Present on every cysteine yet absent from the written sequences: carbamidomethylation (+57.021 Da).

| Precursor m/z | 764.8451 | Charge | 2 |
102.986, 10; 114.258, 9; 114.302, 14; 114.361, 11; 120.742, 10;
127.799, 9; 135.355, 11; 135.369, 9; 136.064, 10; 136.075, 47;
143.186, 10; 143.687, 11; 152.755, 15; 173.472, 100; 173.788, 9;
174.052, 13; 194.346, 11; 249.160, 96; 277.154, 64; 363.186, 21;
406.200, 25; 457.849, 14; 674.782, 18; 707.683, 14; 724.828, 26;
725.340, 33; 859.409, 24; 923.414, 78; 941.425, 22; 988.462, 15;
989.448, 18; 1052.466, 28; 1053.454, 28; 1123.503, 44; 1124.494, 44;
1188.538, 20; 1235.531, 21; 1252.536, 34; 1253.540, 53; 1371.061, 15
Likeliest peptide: YLEAEGNM[Oxidation]IETDK (confidence 90%)
Mods: oxidation on M8; Cleavages seen: 5 of 12; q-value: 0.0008; Protein match: Heat shock protein Pss1 (pss1, B6K708); Protein positions: 559-571; Organism: Schizosaccharomyces japonicus; Observed mass: 1527.676 Da; Residues whose order the peaks leave open: Y1-L2, G6-E10, T11-K13
Peaks accounted for: 363.186 y3; 923.414 y8; 1052.466 y9; 1123.503 y10; 1252.536 y11; 277.154 b2; 406.200 b3; 988.462 y9-CH4SO; 1188.538 y11-CH4SO; 1235.531 y11-NH3; 249.160 a2; 136.075 imm(Y)

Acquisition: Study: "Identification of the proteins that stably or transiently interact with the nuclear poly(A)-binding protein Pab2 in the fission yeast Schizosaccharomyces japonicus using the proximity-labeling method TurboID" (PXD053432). The origin of the sample is Schizosaccharomyces japonicus. Sample details: material: vegetative cells; genotype: parental strain (untagged); treatment: no bait (parental control); extract: streptavidin enrichment of biotinylated proteins. Digestion of the proteins employed trypsin. Spectra were acquired by HCD fragmentation; the instrument was Orbitrap Fusion.